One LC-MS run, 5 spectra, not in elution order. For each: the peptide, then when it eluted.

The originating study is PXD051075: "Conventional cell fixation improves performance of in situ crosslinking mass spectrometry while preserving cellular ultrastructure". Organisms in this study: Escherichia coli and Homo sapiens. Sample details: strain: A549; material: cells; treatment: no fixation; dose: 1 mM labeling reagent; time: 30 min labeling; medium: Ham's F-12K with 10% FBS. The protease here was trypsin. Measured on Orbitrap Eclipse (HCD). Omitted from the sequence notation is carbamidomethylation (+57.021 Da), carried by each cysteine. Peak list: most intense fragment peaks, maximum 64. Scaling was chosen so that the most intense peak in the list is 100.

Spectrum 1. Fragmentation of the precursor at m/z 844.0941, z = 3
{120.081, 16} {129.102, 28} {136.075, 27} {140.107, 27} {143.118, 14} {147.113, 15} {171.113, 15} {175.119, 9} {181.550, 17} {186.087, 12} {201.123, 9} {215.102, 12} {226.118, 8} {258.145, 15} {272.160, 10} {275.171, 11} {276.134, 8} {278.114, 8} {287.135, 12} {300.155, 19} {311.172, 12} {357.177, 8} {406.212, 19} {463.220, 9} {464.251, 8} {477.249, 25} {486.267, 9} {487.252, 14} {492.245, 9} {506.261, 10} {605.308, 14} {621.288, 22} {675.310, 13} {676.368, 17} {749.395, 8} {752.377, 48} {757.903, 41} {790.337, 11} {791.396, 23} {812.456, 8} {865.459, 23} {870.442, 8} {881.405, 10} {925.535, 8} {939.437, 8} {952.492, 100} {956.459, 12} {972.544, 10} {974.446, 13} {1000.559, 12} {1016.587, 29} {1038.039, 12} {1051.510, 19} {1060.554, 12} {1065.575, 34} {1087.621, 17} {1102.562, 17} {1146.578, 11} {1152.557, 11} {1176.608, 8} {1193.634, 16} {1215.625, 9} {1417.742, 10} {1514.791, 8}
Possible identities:
1. AVTGYK(prop)DPYTGQQISLFQAMQK - highly likely, 90%
Interpreted peaks:
{120.081, 16}(F immonium) {129.102, 28}(y1-18) {136.075, 27}(Y immonium) {140.107, 27}(?) {143.118, 14}(a2) {147.113, 15}(y1) {171.113, 15}(b2) {175.119, 9}(?) {181.550, 17}(?) {186.087, 12}(int(GQ)) {201.123, 9}(int(VT)) {215.102, 12}(?) {226.118, 8}(?) {258.145, 15}(y2-17) {272.160, 10}(b3) {275.171, 11}(y2) {276.134, 8}(int(FQ)) {278.114, 8}(?) {287.135, 12}(int(TGQ)) {300.155, 19}(int(K(prop)D)) {311.172, 12}(b4-18) {357.177, 8}(?) {406.212, 19}(y3) {463.220, 9}(int(YK(prop)D)) {464.251, 8}(a5) {477.249, 25}(y4) {486.267, 9}(?) {487.252, 14}(?) {492.245, 9}(b5) {506.261, 10}(int(TGYK(prop))) {605.308, 14}(y5) {621.288, 22}(?) {675.310, 13}(int(PYTGQQ)) {676.368, 17}(b6) {749.395, 8}(?) {752.377, 48}(y6) {757.903, 41}(?) {790.337, 11}(?) {791.396, 23}(b7) {812.456, 8}(?) {865.459, 23}(y7) {870.442, 8}(y15^2) {881.405, 10}(?) {925.535, 8}(?) {939.437, 8}(?) {952.492, 100}(y8) {956.459, 12}(?) {972.544, 10}(?) {974.446, 13}(?) {1000.559, 12}(?) {1016.587, 29}(?) {1038.039, 12}(?) {1051.510, 19}(b9) {1060.554, 12}(?) {1065.575, 34}(y9) {1087.621, 17}(?) {1102.562, 17}(?) {1146.578, 11}(?) {1152.557, 11}(b10) {1176.608, 8}(y10-17) {1193.634, 16}(y10) {1215.625, 9}(?) {1417.742, 10}(?) {1514.791, 8}(?)
Elution time: 151.7 minutes

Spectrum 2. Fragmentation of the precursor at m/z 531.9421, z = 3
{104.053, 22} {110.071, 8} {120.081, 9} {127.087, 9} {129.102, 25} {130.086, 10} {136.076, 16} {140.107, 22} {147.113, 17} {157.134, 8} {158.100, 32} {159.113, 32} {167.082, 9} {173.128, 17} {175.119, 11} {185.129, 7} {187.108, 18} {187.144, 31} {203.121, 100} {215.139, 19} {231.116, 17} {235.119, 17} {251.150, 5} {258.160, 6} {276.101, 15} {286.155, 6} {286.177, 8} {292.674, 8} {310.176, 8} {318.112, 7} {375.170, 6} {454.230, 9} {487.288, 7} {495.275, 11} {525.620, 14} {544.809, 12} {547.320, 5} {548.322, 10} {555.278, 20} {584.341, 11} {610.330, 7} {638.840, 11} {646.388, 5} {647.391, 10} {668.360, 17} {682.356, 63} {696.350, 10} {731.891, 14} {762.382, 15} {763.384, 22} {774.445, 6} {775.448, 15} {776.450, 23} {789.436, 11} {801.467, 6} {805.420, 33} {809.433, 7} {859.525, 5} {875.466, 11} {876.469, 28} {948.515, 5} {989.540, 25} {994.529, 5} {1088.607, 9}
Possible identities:
1. MVSGMVK(prop)HITGSYK - highly likely, 90%
Interpreted peaks:
{104.053, 22}(M immonium) {110.071, 8}(H immonium) {120.081, 9}(?) {127.087, 9}(?) {129.102, 25}(y1-18) {130.086, 10}(y1-17) {136.076, 16}(Y immonium) {140.107, 22}(?) {147.113, 17}(y1) {157.134, 8}(?) {158.100, 32}(?) {159.113, 32}(int(VS-28)) {167.082, 9}(?) {173.128, 17}(?) {175.119, 11}(?) {185.129, 7}(?) {187.108, 18}(int(VS)) {187.144, 31}(int(IT-28)) {203.121, 100}(a2) {215.139, 19}(int(IT)) {231.116, 17}(b2) {235.119, 17}(?) {251.150, 5}(int(HI)) {258.160, 6}(?) {276.101, 15}(int(SGM)) {286.155, 6}(?) {286.177, 8}(?) {292.674, 8}(?) {310.176, 8}(y2) {318.112, 7}(?) {375.170, 6}(b4) {454.230, 9}(y4) {487.288, 7}(?) {495.275, 11}(y8^2) {525.620, 14}(?) {544.809, 12}(y9^2) {547.320, 5}(?) {548.322, 10}(?) {555.278, 20}(y5) {584.341, 11}(?) {610.330, 7}(y10^2) {638.840, 11}(y11^2) {646.388, 5}(?) {647.391, 10}(?) {668.360, 17}(y6) {682.356, 63}(y12^2) {696.350, 10}(?) {731.891, 14}(y13^2) {762.382, 15}(?) {763.384, 22}(?) {774.445, 6}(?) {775.448, 15}(?) {776.450, 23}(?) {789.436, 11}(?) {801.467, 6}(?) {805.420, 33}(y7) {809.433, 7}(?) {859.525, 5}(?) {875.466, 11}(?) {876.469, 28}(?) {948.515, 5}(?) {989.540, 25}(y8) {994.529, 5}(?) {1088.607, 9}(y9)
Elution time: 80.0 minutes

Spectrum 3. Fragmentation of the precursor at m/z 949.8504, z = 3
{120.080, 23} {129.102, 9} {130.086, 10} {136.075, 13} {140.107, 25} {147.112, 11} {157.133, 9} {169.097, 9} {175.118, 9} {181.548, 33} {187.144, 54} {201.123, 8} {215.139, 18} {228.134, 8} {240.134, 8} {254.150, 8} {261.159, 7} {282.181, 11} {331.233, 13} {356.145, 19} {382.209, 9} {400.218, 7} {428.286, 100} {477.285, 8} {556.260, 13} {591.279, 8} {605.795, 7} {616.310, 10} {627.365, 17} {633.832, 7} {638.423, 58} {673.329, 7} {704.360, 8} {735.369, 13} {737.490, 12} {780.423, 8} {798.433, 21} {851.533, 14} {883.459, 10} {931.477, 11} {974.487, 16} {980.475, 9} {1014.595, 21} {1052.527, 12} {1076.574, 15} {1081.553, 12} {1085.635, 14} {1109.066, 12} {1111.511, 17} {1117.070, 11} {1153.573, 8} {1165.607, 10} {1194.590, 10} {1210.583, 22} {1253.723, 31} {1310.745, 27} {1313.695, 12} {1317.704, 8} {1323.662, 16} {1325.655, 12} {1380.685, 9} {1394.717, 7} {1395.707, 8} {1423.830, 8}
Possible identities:
1. TIPYSDKLFEMVLGPAAYNVPLPK(prop)K - highly likely, 90%
Interpreted peaks:
{120.080, 23}(F immonium) {129.102, 9}(y1-18) {130.086, 10}(y1-17) {136.075, 13}(Y immonium) {140.107, 25}(?) {147.112, 11}(y1) {157.133, 9}(?) {169.097, 9}(int(PA)) {175.118, 9}(?) {181.548, 33}(?) {187.144, 54}(a2) {201.123, 8}(?) {215.139, 18}(b2) {228.134, 8}(?) {240.134, 8}(int(PAA)) {254.150, 8}(?) {261.159, 7}(int(LF)) {282.181, 11}(int(PK(prop))) {331.233, 13}(y2) {356.145, 19}(?) {382.209, 9}(?) {400.218, 7}(?) {428.286, 100}(y3) {477.285, 8}(?) {556.260, 13}(?) {591.279, 8}(int(PYSDK)) {605.795, 7}(?) {616.310, 10}(int(PAAYNV)) {627.365, 17}(y11^2) {633.832, 7}(?) {638.423, 58}(y5) {673.329, 7}(?) {704.360, 8}(int(PYSDKL)) {735.369, 13}(?) {737.490, 12}(y6) {780.423, 8}(?) {798.433, 21}(?) {851.533, 14}(y7) {883.459, 10}(?) {931.477, 11}(?) {974.487, 16}(?) {980.475, 9}(?) {1014.595, 21}(y8) {1052.527, 12}(?) {1076.574, 15}(?) {1081.553, 12}(?) {1085.635, 14}(y9) {1109.066, 12}(?) {1111.511, 17}(?) {1117.070, 11}(?) {1153.573, 8}(?) {1165.607, 10}(?) {1194.590, 10}(?) {1210.583, 22}(?) {1253.723, 31}(y11) {1310.745, 27}(y12) {1313.695, 12}(?) {1317.704, 8}(?) {1323.662, 16}(?) {1325.655, 12}(?) {1380.685, 9}(?) {1394.717, 7}(?) {1395.707, 8}(?) {1423.830, 8}(y13)
Elution time: 192.6 minutes

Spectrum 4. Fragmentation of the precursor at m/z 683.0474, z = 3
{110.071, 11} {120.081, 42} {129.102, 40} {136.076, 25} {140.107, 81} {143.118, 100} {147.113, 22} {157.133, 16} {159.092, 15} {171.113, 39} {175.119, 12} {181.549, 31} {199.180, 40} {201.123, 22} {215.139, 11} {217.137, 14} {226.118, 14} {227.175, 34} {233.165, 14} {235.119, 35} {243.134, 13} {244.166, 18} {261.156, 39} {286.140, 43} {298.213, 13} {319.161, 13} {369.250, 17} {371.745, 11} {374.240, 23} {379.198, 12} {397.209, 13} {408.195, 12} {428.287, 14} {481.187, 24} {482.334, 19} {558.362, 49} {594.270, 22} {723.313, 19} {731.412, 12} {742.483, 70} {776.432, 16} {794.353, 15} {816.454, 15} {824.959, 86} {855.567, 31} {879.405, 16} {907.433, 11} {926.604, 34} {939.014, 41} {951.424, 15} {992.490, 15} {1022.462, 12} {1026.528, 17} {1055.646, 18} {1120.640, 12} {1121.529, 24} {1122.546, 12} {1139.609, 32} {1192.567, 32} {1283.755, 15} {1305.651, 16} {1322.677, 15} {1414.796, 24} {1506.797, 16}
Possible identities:
1. AVDIPHMDIEALK(prop)K(prop)LNK - highly likely, 90%
Interpreted peaks:
{110.071, 11}(H immonium) {120.081, 42}(?) {129.102, 40}(y1-18) {136.076, 25}(?) {140.107, 81}(?) {143.118, 100}(a2) {147.113, 22}(y1) {157.133, 16}(?) {159.092, 15}(?) {171.113, 39}(b2) {175.119, 12}(?) {181.549, 31}(?) {199.180, 40}(?) {201.123, 22}(?) {215.139, 11}(int(IE-28)) {217.137, 14}(?) {226.118, 14}(?) {227.175, 34}(?) {233.165, 14}(?) {235.119, 35}(int(PH)) {243.134, 13}(int(IE)) {244.166, 18}(?) {261.156, 39}(y2) {286.140, 43}(b3) {298.213, 13}(int(LK(prop))) {319.161, 13}(?) {369.250, 17}(int(K(prop)K(prop))) {371.745, 11}(y5^2) {374.240, 23}(y3) {379.198, 12}(?) {397.209, 13}(?) {408.195, 12}(?) {428.287, 14}(y6^2) {481.187, 24}(int(PHMD)) {482.334, 19}(int(LK(prop)K(prop))) {558.362, 49}(y4) {594.270, 22}(int(PHMDI)) {723.313, 19}(int(PHMDIE)) {731.412, 12}(?) {742.483, 70}(y5) {776.432, 16}(y12^2) {794.353, 15}(?) {816.454, 15}(?) {824.959, 86}(y13^2) {855.567, 31}(y6) {879.405, 16}(b8) {907.433, 11}(?) {926.604, 34}(y7) {939.014, 41}(y15^2) {951.424, 15}(?) {992.490, 15}(b9) {1022.462, 12}(?) {1026.528, 17}(?) {1055.646, 18}(y8) {1120.640, 12}(?) {1121.529, 24}(b10) {1122.546, 12}(?) {1139.609, 32}(?) {1192.567, 32}(b11) {1283.755, 15}(y10) {1305.651, 16}(b12) {1322.677, 15}(?) {1414.796, 24}(y11) {1506.797, 16}(?)
Elution time: 153.6 minutes

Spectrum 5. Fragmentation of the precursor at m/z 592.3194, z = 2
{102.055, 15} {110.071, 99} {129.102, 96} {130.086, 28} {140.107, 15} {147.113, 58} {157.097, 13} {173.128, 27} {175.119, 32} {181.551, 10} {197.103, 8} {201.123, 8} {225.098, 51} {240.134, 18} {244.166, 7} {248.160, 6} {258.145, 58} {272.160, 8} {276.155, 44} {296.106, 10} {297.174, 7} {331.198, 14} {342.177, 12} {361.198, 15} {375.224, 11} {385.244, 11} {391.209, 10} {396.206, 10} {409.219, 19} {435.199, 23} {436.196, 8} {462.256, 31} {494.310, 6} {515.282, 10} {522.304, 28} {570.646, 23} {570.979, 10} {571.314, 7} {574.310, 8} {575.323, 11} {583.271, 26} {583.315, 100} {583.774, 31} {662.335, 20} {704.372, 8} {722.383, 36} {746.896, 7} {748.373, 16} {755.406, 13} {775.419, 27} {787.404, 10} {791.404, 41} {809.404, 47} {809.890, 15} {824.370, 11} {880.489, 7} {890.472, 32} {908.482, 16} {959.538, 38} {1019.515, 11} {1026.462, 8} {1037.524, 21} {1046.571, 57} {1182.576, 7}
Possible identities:
1. HSK(prop)LAESVEK - highly likely, 90%
Interpreted peaks:
{102.055, 15}(E immonium) {110.071, 99}(H immonium) {129.102, 96}(y1-18) {130.086, 28}(y1-17) {140.107, 15}(?) {147.113, 58}(y1) {157.097, 13}(?) {173.128, 27}(?) {175.119, 32}(?) {181.551, 10}(?) {197.103, 8}(a2) {201.123, 8}(?) {225.098, 51}(b2) {240.134, 18}(?) {244.166, 7}(int(SK(prop)-28)) {248.160, 6}(?) {258.145, 58}(y2-18) {272.160, 8}(int(SK(prop))) {276.155, 44}(y2) {296.106, 10}(?) {297.174, 7}(b5^2) {331.198, 14}(?) {342.177, 12}(?) {361.198, 15}(?) {375.224, 11}(y3) {385.244, 11}(int(SK(prop)L)) {391.209, 10}(b3-18) {396.206, 10}(b7-18^2) {409.219, 19}(b3) {435.199, 23}(?) {436.196, 8}(?) {462.256, 31}(y4) {494.310, 6}(a4) {515.282, 10}(y9-17^2) {522.304, 28}(b4) {570.646, 23}(?) {570.979, 10}(?) {571.314, 7}(?) {574.310, 8}(?) {575.323, 11}(?) {583.271, 26}(?) {583.315, 100}(p-18^2) {583.774, 31}(?) {662.335, 20}(y6) {704.372, 8}(b6-18) {722.383, 36}(b6) {746.896, 7}(?) {748.373, 16}(?) {755.406, 13}(?) {775.419, 27}(y7) {787.404, 10}(?) {791.404, 41}(b7-18) {809.404, 47}(?) {809.890, 15}(?) {824.370, 11}(?) {880.489, 7}(a8) {890.472, 32}(b8-18) {908.482, 16}(b8) {959.538, 38}(y8) {1019.515, 11}(b9-18) {1026.462, 8}(?) {1037.524, 21}(b9) {1046.571, 57}(y9) {1182.576, 7}(?)
Elution time: 29.0 minutes